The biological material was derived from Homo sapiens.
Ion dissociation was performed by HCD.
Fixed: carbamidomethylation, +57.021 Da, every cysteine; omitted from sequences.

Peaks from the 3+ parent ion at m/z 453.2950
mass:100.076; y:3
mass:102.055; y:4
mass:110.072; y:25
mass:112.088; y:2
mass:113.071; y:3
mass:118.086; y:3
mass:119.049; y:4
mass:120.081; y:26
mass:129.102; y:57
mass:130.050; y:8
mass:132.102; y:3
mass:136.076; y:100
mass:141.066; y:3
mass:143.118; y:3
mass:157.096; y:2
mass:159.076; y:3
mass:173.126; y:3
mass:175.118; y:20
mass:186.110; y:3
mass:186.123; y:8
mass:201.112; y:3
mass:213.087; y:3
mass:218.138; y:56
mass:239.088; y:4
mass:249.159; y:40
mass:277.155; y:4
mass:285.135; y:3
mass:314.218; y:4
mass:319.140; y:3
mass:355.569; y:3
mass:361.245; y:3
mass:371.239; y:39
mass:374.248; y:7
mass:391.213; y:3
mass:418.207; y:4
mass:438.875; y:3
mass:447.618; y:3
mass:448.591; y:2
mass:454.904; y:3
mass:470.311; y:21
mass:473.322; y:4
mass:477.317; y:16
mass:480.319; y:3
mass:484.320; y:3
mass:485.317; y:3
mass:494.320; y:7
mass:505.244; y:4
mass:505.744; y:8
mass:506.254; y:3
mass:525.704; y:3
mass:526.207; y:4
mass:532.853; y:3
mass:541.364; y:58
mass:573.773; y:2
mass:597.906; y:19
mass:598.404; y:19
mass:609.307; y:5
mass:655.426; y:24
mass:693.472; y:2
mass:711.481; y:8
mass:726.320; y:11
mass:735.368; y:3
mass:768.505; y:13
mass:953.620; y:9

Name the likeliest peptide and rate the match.
YLKGKIGKVPVR
Match confidence: secure

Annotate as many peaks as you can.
{"immonium R-NH3": 112.088, "immonium Y": 136.076, "y1": 175.118, "y3++": 186.123, "a2": 249.159, "b2": 277.155, "internal-KGK": 314.218, "y10+++": 361.245, "y3": 371.239, "precursor-NH3+++": 447.618, "y4": 470.311, "y9++": 477.317, "b9-H2O++": 485.317, "b9++": 494.320, "y10-NH3++": 532.853, "y10++": 541.364, "y11++": 597.906, "y5": 598.404, "y6": 655.426, "y7": 768.505, "y9": 953.620}